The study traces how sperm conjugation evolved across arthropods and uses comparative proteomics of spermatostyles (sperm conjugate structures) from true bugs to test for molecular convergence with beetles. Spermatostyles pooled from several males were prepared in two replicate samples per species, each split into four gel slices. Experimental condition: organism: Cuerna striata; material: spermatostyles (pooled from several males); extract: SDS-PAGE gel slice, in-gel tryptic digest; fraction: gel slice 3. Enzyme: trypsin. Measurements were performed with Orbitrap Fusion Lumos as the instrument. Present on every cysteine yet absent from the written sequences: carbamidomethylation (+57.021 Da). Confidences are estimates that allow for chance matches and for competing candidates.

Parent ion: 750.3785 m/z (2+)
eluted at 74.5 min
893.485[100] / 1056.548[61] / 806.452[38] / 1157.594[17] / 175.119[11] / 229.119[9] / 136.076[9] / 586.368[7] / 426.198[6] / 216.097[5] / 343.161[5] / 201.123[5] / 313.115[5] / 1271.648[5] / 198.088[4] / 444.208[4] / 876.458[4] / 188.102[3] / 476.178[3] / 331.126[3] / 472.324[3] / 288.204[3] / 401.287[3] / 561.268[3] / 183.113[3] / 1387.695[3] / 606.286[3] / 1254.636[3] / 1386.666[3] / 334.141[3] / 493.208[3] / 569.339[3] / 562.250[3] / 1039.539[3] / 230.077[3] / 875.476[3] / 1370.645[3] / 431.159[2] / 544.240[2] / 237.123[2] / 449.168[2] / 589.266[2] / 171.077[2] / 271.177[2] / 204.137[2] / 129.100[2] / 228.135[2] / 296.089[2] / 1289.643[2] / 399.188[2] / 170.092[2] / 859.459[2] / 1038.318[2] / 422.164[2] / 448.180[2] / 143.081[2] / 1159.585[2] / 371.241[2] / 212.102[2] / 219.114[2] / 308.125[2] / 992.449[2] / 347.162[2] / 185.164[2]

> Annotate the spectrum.
* 136.08 = imm(Y)
* 175.12 = y1
* 188.10 = NT-CO internal
* 198.09 = NT-H2O internal
* 201.12 = a2
* 216.10 = NT internal
* 229.12 = b2
* 230.08 = DN internal
* 271.18 = y2-NH3
* 288.20 = y2
* 308.13 = YSG internal
* 313.12 = DNT-H2O internal
* 331.13 = DNT internal
* 343.16 = b3
* 401.29 = y3
* 426.20 = b4-H2O
* 444.21 = b4
* 472.32 = y4
* 569.34 = y5-NH3
* 586.37 = y5
* 589.27 = b5-H2O
* 806.45 = y7
* 875.48 = y8-H2O
* 876.46 = y8-NH3
* 893.49 = y8
* 1056.55 = y9
* 1157.59 = y10
* 1271.65 = y11
* 1386.67 = y12

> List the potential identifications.
#1 LDNTYSGYNALIR (confidence 0.99)

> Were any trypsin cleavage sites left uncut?
None present.

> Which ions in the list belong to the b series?
b2, b3 and b4.

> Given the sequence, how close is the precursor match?
The mass error is +0.6 ppm, as the calculated m/z is 750.3781.

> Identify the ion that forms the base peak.
m/z: 893.485 | Ion: y8 | Description: the last 8 residues (SGYNALIR), charge 1+